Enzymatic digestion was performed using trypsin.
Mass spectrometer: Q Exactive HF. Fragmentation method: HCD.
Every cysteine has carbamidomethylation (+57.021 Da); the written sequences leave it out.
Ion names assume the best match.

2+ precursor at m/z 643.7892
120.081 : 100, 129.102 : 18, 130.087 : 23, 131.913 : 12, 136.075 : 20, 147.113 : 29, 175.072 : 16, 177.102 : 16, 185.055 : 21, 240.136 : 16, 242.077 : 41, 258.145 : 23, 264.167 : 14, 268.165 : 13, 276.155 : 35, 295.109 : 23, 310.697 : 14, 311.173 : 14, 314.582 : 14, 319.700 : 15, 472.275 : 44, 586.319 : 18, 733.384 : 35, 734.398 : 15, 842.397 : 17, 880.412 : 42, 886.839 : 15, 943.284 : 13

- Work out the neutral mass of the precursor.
  Using (m/z − 1.00728) × 2, the mass is 1285.564 Da.

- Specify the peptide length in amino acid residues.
  Number of residues: 11.

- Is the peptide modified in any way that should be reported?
  Yes. What should be reported: oxidation on M5.

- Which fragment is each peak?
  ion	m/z
y1 +K	147.113
y2 +E	276.155
y4 +PV	472.275
y5 +N	586.319
y6 +F	733.384
y1-H2O	129.102
y1-NH3	130.087
y2-H2O	258.145
b2-H2O	185.055
b3-H2O	242.077
a2	175.072
int. FM[+15.9949]	295.109
int. NPV	311.173
imm(F)	120.081

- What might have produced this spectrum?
  DSGFM[+15.9949]FNPVEK - very strong, 99%

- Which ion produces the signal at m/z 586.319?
  The annotation at m/z 586.319 is y5, which stands for the last 5 residues (NPVEK), charge 1+.

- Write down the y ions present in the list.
  y1, y2, y4, y5 and y6.